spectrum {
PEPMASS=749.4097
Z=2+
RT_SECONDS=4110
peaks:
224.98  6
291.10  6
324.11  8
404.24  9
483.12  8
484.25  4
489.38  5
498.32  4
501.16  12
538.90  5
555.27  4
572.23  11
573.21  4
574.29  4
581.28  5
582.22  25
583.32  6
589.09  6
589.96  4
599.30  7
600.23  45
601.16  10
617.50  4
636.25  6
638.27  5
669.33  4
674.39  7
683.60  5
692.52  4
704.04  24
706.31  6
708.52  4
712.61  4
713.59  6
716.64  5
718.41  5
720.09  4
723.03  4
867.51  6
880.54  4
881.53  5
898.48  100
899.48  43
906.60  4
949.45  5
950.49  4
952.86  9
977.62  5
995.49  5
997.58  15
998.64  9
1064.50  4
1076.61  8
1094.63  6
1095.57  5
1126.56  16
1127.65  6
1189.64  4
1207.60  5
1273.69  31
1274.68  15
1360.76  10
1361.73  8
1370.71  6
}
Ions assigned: {"y3": 291.10, "y4": 404.24, "y6": 574.29, "y9": 898.48, "y10": 997.58, "y11": 1126.56, "y12": 1273.69, "y13": 1360.76, "b2": 224.98, "b4": 501.16, "b5": 600.23, "b9": 995.49, "b10": 1094.63, "b11": 1207.60, "y9-H2O": 880.54, "y9-NH3": 881.53, "b4-H2O": 483.12, "b5-H2O": 582.22, "b10-H2O": 1076.61, "b11-H2O": 1189.64, "a5": 572.23, "a6": 669.33, "b5-H2O isotope": 583.32, "b5 isotope": 601.16, "y9 isotope": 899.48, "y10 isotope": 998.64, "y11 isotope": 1127.65, "y12 isotope": 1274.68, "y13 isotope": 1361.73}
Putative peptide: HSFEVPVQAVIGSK
Estimated confidence: firm
Close rivals: nothing close
Molecular formula: C68H108N18O20
Intensity explained: 69%
Backbone bonds with an ion: 9 of 13
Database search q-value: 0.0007
Protein: Elongation factor 4 (lepA, Q9ZHZ8)
Species: Mesomycoplasma hyopneumoniae

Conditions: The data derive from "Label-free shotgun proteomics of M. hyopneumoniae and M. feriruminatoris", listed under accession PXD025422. The study covers Mesomycoplasma hyopneumoniae 232 and Mycoplasma feriruminatoris. Recorded for this sample: strain: 232; material: cells; medium: Hayflick medium without glucose with 0.5% sodium pyruvate; time: 48 h growth. Digestion of the proteins employed trypsin. Instrument: LTQ Orbitrap Velos, CID. Fragments were measured at unit resolution, so match them within 0.5 m/z.